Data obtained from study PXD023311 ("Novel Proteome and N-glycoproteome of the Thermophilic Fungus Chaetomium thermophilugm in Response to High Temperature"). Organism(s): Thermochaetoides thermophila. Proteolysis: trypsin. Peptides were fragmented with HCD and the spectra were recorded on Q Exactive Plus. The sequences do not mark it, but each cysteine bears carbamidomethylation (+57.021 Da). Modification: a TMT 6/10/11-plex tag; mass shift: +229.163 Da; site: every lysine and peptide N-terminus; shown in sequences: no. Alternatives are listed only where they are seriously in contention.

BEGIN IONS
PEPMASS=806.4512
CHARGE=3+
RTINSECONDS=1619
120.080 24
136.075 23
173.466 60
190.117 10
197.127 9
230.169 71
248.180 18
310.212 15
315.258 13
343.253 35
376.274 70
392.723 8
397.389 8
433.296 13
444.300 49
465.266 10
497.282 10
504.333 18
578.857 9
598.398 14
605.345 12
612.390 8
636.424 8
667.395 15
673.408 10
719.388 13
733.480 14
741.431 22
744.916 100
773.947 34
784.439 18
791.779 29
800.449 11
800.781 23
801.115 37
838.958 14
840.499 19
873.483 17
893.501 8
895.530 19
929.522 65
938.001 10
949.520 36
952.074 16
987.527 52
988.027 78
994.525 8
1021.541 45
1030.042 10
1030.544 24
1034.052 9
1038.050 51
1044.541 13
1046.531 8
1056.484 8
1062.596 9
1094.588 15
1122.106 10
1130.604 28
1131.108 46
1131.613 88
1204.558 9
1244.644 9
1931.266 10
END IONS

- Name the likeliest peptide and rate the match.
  {"LTPAEVLTYRDPLNNDK": 0.99}

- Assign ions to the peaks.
    376.274 y1
  605.345 y3
  719.388 y4
  929.522 y6
  465.266 y6(2+)
  1044.541 y7
  838.958 y12(2+)
  987.527 y15(2+)
  1038.050 y16(2+)
  343.253 b1
  444.300 b2
  612.390 b4
  741.431 b5
  840.499 b6
  744.916 b11(2+)
  1021.541 b16(2+)
  784.439 b12-H2O(2+)
  315.258 a1
  800.449 precursor-H2O(3+)
  800.781 precursor-NH3(3+)
  136.075 Imm-Y
  230.169 cleaved tag
  801.115 precursor-NH3(3+) iso1
  988.027 y15(2+) iso1